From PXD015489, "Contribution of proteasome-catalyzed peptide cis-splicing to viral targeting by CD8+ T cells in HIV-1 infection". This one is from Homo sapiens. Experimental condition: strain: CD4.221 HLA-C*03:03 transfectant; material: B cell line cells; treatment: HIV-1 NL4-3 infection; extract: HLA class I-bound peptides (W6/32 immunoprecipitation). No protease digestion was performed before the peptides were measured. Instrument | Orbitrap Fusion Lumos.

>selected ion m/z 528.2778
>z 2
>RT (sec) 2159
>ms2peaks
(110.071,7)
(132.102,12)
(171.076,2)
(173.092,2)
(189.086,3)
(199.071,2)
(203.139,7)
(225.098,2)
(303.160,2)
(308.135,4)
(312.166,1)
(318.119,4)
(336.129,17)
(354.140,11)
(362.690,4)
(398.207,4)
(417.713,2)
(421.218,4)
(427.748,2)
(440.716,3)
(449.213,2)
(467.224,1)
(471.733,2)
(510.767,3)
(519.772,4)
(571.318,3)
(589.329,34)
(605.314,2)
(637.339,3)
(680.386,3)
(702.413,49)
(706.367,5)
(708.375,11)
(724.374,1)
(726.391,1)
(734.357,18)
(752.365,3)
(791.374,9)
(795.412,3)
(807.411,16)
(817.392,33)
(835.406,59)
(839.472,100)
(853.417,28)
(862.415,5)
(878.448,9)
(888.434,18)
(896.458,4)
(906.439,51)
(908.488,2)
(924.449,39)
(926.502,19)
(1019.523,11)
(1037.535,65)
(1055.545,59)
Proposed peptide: ESHIRETAL, very high
Modifications: none
Formula: C44H74N14O16
Precursor mass error: +0.3 ppm
Intensity explained: 70%
Bond coverage: 8 of 8
Protein match: Coiled-coil domain-containing protein 171 (CCDC171, Q6TFL3)
Protein positions: 195-203
Organism: Homo sapiens
Measured neutral mass: 1054.541 Da
Residues whose order the peaks leave open: none
Fragment matches:
132.102  y1
203.139  y2
589.329  y5
702.413  y6
839.472  y7
926.502  y8
354.140  b3
467.224  b4
312.166  b5++
752.365  b6
853.417  b7
924.449  b8
571.318  y5-H2O
908.488  y8-H2O
199.071  b2-H2O
336.129  b3-H2O
449.213  b4-H2O
605.314  b5-H2O
303.160  b5-H2O++
734.357  b6-H2O
835.406  b7-H2O
906.439  b8-H2O
189.086  a2
724.374  a6
896.458  a8
1055.545  precursor
173.092  int. TA
225.098  int. SH
110.071  Imm-H